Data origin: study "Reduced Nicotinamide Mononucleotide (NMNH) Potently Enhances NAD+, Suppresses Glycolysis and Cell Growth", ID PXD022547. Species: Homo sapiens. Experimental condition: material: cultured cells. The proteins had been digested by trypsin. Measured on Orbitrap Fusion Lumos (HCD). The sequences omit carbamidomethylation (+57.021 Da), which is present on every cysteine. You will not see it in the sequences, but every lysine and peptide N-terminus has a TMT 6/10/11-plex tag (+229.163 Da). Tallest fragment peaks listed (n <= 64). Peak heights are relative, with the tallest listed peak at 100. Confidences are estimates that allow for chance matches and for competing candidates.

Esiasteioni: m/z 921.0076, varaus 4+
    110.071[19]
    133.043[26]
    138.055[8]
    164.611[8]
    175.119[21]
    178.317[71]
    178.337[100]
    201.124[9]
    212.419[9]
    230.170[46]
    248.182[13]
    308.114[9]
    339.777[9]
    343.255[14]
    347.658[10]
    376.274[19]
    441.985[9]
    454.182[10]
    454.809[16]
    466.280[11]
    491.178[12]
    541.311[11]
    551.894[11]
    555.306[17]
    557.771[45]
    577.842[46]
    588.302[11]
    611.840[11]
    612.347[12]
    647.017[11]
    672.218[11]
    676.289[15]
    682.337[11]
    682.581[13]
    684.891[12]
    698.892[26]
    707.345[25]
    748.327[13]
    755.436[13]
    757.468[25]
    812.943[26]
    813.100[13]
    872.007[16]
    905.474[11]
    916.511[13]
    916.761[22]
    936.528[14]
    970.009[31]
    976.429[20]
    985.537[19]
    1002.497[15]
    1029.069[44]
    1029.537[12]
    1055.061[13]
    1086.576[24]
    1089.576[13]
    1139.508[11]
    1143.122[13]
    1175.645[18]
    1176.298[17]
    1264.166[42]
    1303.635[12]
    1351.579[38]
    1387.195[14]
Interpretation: ALKHMDGGQIDGQEITATAVLAPWPRPPPR
Confidence in the match: strong
Modified residues: only the fixed ones | Chemical formula: C159[13C]8H268N44[15N]2O45S | Calculated mass: 3680.0026 Da | Intensity explained: 40% | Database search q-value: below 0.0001 | Organism: Homo sapiens | Precursor neutral mass: 3680.001 Da | Order not shown by the fragments: A1-H4, M5-D6, G7-Q9, G12-Q13, I15-R26
Ion assignments: 110.071 imm. H, 175.119 y1, 230.170 cleaved tag, 454.809 b4²⁺, 466.280 y4, 577.842 b6²⁺, 647.017 b14³⁺, 698.892 b9²⁺, 755.436 b10²⁺, 812.943 b11²⁺, 872.007 y16²⁺, 905.474 b13²⁺, 916.511 precursor-H2O⁴⁺, 916.761 precursor-NH3⁴⁺, 936.528 y17²⁺, 970.009 b14²⁺, 985.537 y8-NH3, 1029.069 y19²⁺, 1086.576 y20²⁺, 1143.122 y21²⁺, 1264.166 y24²⁺, 1387.195 y26²⁺